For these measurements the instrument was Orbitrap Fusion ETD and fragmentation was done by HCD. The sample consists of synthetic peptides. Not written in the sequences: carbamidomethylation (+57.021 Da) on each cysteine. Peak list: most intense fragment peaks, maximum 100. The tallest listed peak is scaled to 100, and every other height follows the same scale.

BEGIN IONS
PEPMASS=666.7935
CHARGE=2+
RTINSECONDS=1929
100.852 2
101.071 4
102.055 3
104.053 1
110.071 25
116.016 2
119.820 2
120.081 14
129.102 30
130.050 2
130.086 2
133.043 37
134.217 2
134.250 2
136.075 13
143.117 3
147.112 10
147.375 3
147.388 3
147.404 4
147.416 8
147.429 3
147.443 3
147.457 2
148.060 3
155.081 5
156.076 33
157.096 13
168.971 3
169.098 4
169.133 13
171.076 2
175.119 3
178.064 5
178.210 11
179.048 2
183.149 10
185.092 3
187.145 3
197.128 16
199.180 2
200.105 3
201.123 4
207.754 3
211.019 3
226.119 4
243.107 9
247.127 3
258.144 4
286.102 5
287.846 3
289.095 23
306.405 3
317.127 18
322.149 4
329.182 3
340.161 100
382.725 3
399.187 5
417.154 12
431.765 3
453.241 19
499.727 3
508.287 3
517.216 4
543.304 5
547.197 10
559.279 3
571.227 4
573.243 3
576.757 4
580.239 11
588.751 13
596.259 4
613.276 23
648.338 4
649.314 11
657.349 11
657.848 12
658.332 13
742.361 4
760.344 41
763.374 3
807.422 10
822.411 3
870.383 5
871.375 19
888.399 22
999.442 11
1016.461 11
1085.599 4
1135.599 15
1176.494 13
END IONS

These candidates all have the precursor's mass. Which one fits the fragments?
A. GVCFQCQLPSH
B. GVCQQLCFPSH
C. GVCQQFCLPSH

Option C, GVCQQFCLPSH.

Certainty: firm
Ion assignments: 101.071: imm. Q; 110.071: imm. H; 120.081: imm. F; 129.102: a2; 133.043: imm. C(cam); 156.076: y1; 157.096: b2; 185.092: int. PS; 243.107: y2; 289.095: int. CQ; 317.127: b3; 322.149: y3-18; 340.161: y3; 417.154: int. CQQ; 453.241: y4; 499.727: y8-18^2; 573.243: b5; 580.239: y9-17^2; 588.751: y9^2; 613.276: y5; 760.344: y6; 870.383: y7-18; 871.375: y7-17; 888.399: y7; 999.442: y8-17; 1016.461: y8; 1176.494: y9